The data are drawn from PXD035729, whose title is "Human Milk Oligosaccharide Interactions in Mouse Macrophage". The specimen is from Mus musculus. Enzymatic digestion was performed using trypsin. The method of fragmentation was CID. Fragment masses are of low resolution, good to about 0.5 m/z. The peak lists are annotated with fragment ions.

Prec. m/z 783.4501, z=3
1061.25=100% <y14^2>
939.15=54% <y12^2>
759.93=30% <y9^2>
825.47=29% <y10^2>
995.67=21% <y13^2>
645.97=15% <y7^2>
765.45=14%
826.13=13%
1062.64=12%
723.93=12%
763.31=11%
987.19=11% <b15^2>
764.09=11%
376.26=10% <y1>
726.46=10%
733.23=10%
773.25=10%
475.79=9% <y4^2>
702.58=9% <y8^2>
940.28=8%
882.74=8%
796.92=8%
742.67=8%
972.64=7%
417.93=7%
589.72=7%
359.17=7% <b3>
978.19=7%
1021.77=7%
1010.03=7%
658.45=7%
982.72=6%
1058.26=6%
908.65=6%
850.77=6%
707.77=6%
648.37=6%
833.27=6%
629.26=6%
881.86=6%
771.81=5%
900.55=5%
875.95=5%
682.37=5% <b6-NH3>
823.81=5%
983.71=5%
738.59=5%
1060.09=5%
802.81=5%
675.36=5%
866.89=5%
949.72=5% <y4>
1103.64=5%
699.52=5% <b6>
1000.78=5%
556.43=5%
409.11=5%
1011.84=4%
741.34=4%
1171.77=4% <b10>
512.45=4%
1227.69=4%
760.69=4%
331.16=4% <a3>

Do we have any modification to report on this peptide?
Modified: yes (a TMT 6/10/11-plex tag on K15 and a TMT 6/10/11-plex tag on K16).

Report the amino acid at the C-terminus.
K = lysine.

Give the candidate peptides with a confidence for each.
NIMINLMDILEVDTK(tmt)K(tmt)
Probability correct: 99%

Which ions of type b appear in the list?
b3, b6, b10 and b15.

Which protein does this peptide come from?
Delta(24)-sterol reductase (Dhcr24, Q8VCH6), residues 113 to 128.